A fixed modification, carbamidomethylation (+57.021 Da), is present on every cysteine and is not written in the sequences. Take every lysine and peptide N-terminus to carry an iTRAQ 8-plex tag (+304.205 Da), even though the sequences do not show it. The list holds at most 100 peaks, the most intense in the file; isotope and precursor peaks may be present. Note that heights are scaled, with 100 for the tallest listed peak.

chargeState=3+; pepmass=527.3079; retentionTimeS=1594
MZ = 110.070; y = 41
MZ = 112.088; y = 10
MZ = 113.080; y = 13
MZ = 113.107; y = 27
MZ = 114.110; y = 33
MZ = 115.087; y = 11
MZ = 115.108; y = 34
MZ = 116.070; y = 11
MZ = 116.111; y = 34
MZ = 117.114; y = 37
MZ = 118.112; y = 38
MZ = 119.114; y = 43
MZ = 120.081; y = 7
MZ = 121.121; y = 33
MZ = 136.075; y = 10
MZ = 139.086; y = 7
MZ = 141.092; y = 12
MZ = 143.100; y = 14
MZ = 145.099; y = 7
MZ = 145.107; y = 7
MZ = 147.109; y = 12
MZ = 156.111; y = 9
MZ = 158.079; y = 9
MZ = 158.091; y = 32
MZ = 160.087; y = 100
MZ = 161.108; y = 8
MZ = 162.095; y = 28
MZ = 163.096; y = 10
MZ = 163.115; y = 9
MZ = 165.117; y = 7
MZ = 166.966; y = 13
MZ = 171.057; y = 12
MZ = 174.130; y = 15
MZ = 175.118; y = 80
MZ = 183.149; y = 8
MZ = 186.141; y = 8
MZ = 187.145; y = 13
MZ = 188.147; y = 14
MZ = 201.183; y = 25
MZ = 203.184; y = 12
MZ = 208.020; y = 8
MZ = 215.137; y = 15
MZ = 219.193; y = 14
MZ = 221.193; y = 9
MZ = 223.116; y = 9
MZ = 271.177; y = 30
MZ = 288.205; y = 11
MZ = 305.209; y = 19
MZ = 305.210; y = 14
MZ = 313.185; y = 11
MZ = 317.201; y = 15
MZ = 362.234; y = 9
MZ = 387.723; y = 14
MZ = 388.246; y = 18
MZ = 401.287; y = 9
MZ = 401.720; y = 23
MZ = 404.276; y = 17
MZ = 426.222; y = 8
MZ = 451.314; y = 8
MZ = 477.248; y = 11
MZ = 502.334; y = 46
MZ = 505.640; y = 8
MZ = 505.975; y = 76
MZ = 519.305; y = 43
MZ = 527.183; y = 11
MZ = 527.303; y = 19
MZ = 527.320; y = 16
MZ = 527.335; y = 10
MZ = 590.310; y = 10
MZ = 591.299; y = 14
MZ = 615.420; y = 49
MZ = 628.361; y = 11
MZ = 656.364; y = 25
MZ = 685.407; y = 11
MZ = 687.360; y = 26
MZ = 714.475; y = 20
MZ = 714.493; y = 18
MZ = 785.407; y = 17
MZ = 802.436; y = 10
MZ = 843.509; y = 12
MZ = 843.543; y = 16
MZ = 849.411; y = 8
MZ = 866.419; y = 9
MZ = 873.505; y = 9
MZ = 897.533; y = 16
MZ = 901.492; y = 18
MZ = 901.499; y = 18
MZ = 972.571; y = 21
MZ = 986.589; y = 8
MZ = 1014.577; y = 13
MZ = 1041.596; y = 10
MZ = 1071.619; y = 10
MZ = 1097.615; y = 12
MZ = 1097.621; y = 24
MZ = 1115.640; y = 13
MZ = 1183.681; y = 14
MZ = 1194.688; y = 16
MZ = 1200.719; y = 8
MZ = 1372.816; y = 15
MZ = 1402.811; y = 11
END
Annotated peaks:
| m/z | ion |
|---|---|
| 175.118 | y1 +R |
| 288.205 | y2 +I |
| 401.287 | y3 +L |
| 502.334 | y4 +T |
| 615.420 | y5 +I |
| 714.493 | y6 +V |
| 843.543 | y7 +E |
| 972.571 | y8 +E |
| 866.419 | b4 |
| 590.310 | b7²⁺ +VIT |
| 158.091 | y1-NH3 |
| 271.177 | y2-NH3 |
| 802.436 | b4-CH4SO |
| 849.411 | b4-NH3 |
| 901.499 | b5-CH4SO |
| 1115.640 | b7-CH4SO |
| 505.975 | prec-CH4SO³⁺ |
| 112.088 | imm. R-NH3 |
| 305.210 | tag ion |
| 113.107 | reporter ion |
| 114.110 | reporter ion |
| 115.108 | reporter ion |
| 116.111 | reporter ion |
| 117.114 | reporter ion |
| 118.112 | reporter ion |
| 119.114 | reporter ion |
| 121.121 | reporter ion |
Match: M[+15.9949]REEVITLIR (prob. 99%)
Modified residues: oxidation on M1
Elemental formula: C61[13C]7H122N19[15N]O20S
Calculated monoisotopic mass: 1578.9070 Da
Error: -3.3 ppm
Intensity explained: 41%
Cleavages seen: 8 of 9
Protein match: Ras GTPase-activating-like protein IQGAP1 (Iqgap1, Q9JKF1)
Neutral mass: 1578.902 Da
Order taken from the database: M1-R2

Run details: organism=Mus musculus. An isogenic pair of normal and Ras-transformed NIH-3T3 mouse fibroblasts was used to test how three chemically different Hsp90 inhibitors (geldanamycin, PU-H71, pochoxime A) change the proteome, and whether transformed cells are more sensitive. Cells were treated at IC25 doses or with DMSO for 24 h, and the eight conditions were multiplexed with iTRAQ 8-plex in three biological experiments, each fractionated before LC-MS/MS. Recorded for this sample: material: cultured fibroblast cells; time: 24 h treatment; medium: DMEM with 10% fetal bovine serum; mixed in run: normal NIH-3T3 and Ras-transformed NIH-3T3 cells treated with vehicle (DMSO), geldanamycin, PU-H71 or pochoxime A. Enzyme: trypsin. The instrument in this experiment was TripleTOF 5600.